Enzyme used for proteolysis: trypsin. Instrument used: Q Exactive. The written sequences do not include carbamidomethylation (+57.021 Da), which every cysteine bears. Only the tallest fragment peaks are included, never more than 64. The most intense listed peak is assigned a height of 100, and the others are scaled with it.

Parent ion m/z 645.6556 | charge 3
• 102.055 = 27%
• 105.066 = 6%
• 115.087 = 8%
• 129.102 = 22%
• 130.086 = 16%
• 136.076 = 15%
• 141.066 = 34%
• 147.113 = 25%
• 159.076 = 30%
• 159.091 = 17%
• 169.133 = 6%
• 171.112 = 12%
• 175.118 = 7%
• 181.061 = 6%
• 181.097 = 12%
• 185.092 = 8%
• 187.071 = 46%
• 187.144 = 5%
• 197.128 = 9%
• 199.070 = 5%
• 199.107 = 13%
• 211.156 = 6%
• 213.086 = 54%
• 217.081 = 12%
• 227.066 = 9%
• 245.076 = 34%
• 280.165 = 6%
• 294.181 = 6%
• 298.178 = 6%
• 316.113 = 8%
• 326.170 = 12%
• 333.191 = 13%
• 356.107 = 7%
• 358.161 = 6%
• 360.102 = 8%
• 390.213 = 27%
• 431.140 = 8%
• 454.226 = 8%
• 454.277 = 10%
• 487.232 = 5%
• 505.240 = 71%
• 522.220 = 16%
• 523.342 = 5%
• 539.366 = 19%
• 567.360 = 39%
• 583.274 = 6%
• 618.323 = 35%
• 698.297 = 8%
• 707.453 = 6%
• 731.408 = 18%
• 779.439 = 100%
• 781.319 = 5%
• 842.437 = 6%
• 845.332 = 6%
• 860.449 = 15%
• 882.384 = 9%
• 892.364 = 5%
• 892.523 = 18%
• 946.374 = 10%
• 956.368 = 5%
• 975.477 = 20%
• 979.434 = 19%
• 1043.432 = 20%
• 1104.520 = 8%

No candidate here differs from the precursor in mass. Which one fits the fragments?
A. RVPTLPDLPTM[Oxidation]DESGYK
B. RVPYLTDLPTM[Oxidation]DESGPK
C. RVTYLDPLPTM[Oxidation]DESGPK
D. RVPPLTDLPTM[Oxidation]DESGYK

A; RVPTLPDLPTM[Oxidation]DESGYK. The b and y ion matches total 12 for A, 1 for B, 1 for C and 10 for D.

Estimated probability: 0.99
Explained peaks:
m/z 102.06: E immonium
m/z 129.10: y1-H2O
m/z 130.09: y1-NH3
m/z 136.08: Y immonium
m/z 147.11: y1
m/z 280.17: internal-VPT-H2O
m/z 298.18: internal-VPT
m/z 326.17: internal-LPD
m/z 454.23: y4
m/z 454.28: b4
m/z 522.22: y9++
m/z 539.37: a5
m/z 567.36: b5
m/z 583.27: y5
m/z 698.30: y6
m/z 779.44: b7
m/z 845.33: y7
m/z 882.38: y8-CH4SO
m/z 892.52: b8
m/z 946.37: y8
m/z 979.43: y9-CH4SO
m/z 1043.43: y9